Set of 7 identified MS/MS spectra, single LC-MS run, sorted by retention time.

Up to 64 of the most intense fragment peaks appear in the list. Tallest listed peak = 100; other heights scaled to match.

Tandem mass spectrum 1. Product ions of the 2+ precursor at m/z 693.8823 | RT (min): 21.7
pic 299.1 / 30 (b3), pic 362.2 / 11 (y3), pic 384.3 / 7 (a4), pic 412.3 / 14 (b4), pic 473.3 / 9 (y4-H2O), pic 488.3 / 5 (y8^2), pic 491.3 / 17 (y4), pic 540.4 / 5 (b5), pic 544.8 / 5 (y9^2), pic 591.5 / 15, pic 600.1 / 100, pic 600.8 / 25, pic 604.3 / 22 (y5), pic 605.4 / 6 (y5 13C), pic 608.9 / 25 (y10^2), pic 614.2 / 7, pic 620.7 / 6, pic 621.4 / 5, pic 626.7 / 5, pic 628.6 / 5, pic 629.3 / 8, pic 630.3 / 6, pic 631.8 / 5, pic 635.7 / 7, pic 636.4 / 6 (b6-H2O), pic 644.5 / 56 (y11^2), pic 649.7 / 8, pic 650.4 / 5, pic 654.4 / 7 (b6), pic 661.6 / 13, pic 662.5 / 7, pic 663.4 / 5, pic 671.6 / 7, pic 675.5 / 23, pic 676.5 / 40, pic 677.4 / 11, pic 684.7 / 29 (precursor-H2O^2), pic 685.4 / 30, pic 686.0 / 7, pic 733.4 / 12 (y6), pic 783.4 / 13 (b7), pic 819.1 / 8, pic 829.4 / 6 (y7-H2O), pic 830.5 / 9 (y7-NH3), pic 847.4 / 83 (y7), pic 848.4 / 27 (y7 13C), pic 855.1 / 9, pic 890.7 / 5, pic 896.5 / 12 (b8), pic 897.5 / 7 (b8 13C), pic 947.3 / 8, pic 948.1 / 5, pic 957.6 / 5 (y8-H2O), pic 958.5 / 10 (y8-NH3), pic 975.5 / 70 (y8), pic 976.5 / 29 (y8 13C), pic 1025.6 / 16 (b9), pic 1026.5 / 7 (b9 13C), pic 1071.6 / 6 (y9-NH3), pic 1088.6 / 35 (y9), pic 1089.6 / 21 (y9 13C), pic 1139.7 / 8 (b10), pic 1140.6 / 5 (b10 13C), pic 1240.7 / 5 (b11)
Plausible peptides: {"VAQIKNEIENTK": "confident, 99%"}
Molecular formula: C59H103N17O21

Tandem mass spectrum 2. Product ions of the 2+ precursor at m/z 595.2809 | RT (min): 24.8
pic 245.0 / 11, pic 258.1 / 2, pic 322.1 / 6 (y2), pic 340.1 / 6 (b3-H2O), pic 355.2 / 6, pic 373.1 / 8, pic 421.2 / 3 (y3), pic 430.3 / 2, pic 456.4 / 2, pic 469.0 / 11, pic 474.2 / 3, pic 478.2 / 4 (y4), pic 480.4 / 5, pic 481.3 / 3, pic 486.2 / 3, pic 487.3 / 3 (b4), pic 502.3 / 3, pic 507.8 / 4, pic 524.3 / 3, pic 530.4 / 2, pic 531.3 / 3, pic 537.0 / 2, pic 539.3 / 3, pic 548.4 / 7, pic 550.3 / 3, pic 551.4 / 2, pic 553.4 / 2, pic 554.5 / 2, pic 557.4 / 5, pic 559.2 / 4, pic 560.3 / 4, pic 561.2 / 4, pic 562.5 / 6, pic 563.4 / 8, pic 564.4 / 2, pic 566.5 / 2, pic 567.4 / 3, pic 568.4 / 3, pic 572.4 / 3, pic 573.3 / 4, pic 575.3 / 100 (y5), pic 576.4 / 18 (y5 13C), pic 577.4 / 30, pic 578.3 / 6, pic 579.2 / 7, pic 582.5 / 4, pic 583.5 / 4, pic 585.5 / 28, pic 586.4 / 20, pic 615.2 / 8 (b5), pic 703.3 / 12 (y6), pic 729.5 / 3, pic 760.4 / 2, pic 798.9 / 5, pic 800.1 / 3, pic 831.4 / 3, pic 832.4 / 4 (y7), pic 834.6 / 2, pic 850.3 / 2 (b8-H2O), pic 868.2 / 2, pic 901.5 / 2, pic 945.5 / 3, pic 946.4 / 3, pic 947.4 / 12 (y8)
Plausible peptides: {"EIDEQPGVM(ox)R": "confident, 99%"}
Molecular formula: C48H80N14O19S

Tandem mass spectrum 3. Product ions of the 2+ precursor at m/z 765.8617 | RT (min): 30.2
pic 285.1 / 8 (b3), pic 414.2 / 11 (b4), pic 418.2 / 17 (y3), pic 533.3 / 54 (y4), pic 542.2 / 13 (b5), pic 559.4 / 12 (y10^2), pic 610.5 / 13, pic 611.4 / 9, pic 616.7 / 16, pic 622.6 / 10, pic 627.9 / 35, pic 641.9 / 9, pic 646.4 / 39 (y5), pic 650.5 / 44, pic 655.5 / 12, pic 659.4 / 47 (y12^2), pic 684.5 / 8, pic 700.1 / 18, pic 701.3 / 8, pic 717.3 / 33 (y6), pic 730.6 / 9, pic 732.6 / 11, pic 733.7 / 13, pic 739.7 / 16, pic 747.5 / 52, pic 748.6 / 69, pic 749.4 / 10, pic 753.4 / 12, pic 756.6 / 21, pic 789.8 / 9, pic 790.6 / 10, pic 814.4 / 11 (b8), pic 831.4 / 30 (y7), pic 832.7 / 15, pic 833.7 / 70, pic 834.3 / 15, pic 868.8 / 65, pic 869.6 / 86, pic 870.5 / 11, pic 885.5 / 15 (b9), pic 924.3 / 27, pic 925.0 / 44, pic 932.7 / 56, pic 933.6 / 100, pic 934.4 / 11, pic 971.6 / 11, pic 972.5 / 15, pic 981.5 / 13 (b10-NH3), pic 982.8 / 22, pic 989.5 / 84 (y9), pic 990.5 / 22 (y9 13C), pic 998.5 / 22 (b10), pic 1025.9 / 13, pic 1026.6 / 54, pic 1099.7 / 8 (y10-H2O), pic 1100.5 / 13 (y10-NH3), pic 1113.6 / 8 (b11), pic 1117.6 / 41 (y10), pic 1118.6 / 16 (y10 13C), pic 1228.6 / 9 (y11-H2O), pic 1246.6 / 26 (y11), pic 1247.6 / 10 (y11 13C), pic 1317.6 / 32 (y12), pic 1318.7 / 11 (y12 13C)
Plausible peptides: {"NVAEQGTNALDNER": "confident, 99%"}
Molecular formula: C60H99N21O26

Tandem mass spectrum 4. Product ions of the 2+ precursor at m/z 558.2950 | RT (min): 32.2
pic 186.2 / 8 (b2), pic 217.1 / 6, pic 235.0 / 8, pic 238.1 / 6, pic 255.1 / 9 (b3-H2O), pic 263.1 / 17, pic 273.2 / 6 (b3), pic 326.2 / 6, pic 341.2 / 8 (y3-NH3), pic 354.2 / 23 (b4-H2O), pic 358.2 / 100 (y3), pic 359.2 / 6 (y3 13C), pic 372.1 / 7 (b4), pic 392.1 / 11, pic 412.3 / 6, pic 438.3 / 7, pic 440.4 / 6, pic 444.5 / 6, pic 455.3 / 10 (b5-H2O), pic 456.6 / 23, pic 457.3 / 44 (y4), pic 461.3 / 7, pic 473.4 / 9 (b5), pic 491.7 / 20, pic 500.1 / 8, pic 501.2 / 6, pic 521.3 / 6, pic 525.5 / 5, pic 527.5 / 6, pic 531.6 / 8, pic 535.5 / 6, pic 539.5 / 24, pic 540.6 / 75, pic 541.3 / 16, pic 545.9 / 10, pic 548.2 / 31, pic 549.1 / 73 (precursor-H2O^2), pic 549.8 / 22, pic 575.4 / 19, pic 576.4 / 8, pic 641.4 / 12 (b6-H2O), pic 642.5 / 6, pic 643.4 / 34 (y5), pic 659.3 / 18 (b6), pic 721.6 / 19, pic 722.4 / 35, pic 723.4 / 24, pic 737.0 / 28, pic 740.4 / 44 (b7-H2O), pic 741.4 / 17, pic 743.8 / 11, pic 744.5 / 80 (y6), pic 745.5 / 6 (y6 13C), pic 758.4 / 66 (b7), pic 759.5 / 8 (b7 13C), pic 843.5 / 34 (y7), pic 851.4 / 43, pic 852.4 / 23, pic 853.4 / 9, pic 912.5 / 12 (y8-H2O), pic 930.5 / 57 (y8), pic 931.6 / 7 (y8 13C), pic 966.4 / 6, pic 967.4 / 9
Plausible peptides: {"GQSVTWVPNK": "confident, 99%"}
Molecular formula: C50H78N14O15

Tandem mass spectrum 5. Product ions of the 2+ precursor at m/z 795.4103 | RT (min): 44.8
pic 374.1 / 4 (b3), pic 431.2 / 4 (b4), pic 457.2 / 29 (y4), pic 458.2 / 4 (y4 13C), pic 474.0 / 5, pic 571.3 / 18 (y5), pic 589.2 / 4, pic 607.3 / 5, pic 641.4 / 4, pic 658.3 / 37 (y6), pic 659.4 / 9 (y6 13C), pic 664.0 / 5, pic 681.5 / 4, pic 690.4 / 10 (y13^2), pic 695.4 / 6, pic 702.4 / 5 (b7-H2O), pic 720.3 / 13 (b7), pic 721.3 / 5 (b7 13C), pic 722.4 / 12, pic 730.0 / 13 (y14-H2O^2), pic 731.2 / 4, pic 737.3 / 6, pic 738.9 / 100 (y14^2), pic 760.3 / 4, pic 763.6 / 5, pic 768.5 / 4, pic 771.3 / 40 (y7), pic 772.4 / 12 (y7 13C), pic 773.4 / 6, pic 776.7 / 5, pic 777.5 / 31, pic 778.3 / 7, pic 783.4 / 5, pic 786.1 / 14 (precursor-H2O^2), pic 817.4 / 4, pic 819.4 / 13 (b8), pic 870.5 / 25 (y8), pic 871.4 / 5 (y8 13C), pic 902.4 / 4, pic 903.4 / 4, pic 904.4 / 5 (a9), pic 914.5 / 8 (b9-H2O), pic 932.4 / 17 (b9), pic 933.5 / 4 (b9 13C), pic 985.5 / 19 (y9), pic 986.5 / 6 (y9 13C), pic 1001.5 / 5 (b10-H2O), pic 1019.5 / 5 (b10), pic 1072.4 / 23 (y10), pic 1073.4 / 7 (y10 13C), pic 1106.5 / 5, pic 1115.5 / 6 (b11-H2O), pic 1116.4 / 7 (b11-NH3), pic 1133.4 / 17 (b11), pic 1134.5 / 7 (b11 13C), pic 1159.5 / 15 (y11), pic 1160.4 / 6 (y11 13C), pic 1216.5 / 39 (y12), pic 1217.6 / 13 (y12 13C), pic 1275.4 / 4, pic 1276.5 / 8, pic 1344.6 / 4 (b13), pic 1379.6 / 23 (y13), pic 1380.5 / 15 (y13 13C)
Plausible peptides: {"LPYGSSDVLSNPNVK": "confident, 99%"}
Molecular formula: C70H112N18O24

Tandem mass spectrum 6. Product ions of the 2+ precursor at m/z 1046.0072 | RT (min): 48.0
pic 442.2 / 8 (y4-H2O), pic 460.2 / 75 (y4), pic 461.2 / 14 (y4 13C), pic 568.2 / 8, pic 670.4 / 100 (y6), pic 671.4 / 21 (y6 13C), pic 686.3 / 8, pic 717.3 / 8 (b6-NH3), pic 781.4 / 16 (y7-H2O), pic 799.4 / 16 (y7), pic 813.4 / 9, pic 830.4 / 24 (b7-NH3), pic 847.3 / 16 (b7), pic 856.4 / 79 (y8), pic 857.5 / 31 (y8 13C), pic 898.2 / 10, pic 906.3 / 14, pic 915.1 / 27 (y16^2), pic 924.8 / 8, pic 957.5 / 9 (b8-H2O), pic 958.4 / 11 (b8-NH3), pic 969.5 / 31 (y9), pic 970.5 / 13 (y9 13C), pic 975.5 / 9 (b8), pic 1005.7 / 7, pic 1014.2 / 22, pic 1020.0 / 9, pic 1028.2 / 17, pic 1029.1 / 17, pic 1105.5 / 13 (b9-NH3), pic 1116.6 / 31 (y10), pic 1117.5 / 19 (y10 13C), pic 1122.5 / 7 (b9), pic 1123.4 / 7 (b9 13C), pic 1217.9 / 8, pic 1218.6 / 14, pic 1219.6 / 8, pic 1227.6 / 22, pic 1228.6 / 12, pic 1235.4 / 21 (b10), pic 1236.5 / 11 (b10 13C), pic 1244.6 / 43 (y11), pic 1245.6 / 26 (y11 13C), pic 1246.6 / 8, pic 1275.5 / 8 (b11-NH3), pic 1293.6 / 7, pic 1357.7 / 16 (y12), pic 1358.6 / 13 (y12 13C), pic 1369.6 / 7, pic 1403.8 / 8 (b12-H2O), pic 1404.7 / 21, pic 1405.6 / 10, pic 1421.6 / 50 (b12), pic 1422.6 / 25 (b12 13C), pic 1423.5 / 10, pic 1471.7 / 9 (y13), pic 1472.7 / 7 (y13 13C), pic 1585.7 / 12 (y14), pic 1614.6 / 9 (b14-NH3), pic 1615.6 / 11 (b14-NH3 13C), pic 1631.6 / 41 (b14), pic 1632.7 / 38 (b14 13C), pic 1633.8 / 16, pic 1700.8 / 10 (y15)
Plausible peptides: {"YVQDNNIQM(ox)LGEPLPSEK": "confident, 99%"}
Molecular formula: C90H143N23O32S

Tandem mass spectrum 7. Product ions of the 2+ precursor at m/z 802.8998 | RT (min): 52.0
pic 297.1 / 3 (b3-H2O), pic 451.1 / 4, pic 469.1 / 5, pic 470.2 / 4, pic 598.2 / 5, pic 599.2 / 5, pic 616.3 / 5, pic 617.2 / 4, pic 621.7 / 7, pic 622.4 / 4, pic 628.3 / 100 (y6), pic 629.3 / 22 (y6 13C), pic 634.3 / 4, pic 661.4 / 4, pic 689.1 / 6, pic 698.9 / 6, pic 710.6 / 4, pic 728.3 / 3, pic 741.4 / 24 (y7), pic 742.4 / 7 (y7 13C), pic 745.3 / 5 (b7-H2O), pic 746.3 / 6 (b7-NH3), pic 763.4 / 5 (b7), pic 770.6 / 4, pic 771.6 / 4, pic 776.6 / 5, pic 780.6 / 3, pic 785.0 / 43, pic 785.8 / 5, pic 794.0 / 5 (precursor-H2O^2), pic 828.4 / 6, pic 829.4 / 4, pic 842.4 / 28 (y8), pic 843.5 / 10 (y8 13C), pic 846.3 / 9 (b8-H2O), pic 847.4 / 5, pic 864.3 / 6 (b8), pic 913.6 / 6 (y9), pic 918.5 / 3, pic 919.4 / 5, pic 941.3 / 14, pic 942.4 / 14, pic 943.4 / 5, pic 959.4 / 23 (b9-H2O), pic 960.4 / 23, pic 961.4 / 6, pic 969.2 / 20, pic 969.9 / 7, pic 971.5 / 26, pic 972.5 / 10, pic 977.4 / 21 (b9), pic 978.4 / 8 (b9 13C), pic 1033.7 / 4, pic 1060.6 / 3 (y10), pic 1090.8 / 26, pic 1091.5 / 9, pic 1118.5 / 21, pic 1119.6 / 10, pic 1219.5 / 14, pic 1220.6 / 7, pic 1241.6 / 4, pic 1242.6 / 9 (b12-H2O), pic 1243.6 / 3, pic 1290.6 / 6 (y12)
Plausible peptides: {"ENAETFATLPEGVAR": "fairly confident, 90%"}
Molecular formula: C69H109N19O25

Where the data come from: The proteins underwent trypsin digestion. Instrument and fragmentation method: LTQ Orbitrap Velos, CID. Fragment m/z values are accurate only to about 0.5.